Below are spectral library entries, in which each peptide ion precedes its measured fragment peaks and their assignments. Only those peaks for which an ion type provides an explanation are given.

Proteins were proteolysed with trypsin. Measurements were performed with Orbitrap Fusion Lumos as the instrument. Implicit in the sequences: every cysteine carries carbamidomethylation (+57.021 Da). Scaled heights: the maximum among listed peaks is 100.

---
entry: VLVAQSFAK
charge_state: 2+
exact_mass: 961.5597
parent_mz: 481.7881
peaks:
  101.071: 5  # Q immonium
  120.081: 47  # F immonium
  129.102: 20  # y1-H2O+
  130.086: 5  # y1-NH3+
  143.118: 5  # internal VA-CO
  147.113: 11  # y1+
  171.113: 5  # internal VA
  185.165: 100  # a2+
  200.103: 5  # internal AQ
  200.140: 5  # y2-H2O+
  201.124: 6  # y2-NH3+
  213.160: 52  # b2+
  218.150: 9  # y2+
  235.108: 5  # internal SF
  269.125: 4  # internal AQS-H2O
  287.136: 5  # internal AQS
  299.172: 7  # internal VAQ
  365.219: 11  # y3+
  386.204: 5  # internal VAQS
  452.250: 20  # y4+
  562.298: 5  # y5-H2O+
  563.284: 9  # y5-NH3+
  580.309: 13  # y5+
  651.346: 61  # y6+
  750.414: 96  # y7+
Probability: 99%

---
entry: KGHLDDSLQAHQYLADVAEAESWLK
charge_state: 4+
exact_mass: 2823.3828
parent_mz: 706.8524
peaks:
  159.091: 15  # W immonium
  173.091: 11  # internal AE-CO
  173.128: 6  # internal SL-CO
  187.071: 6  # internal AD
  201.086: 16  # internal AE
  201.123: 9  # internal SL
  229.118: 6  # internal LD
  242.150: 4  # internal LQ
  260.196: 13  # y2+
  274.118: 6  # internal SW
  446.277: 6  # y3+
  533.307: 21  # y4+
  601.797: 10  # b11++
  662.351: 22  # y5+
  665.829: 31  # b12++
  733.386: 45  # y6+
  747.362: 46  # b13++
  803.904: 28  # b14++
  839.421: 17  # b15++
  844.424: 14  # y7-H2O+
  862.431: 41  # y7+
  888.415: 8  # b16-NH3++
  896.935: 100  # b16++
  933.466: 35  # y8+
  946.470: 22  # b17++
  946.970: 28  # b17++ isotope
  981.987: 12  # b18++
  982.491: 18  # b18++ isotope
  1065.524: 9  # b10+
  1202.592: 10  # b11+
Probability: 99%